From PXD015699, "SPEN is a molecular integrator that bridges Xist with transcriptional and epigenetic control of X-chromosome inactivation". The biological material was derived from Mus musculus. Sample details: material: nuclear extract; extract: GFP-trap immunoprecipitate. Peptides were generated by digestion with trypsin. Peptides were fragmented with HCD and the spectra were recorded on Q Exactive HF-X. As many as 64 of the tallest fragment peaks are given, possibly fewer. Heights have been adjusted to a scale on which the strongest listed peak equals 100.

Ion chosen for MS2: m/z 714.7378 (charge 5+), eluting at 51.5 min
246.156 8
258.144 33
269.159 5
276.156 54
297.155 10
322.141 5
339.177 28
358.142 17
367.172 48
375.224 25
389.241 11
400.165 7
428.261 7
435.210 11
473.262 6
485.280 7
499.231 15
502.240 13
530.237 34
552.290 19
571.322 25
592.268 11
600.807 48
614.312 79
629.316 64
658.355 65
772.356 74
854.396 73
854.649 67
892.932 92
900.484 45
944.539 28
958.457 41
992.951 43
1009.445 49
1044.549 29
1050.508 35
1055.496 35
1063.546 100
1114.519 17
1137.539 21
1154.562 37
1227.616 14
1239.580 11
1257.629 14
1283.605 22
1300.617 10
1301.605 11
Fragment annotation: 854.396 = b23+++, 276.156 = y2, 1009.445 = y8, 992.951 = y16++, 258.144 = y2-H2O, 1137.539 = y9, 1114.519 = y18++, 389.241 = y3, 297.155 = b4-H2O, 1300.617 = y10, 322.141 = int(SAY)
Proposed peptide: GVSAYSGHYIAHVKDPQSGEWYKFNDEDIEK (possible, 60%)
Neutral mass: 3568.653 Da
Another precursor seems to contribute: TAGHYELPWVEK, 2+, precursor 715.36. Ions: 367.172 = b4, 375.224 = y3, 530.237 = b5, 658.355 = y5, 900.484 = y7, 1055.496 = b9, 1063.546 = y8, 1154.562 = b10, 1257.629 = y10, 1283.605 = b11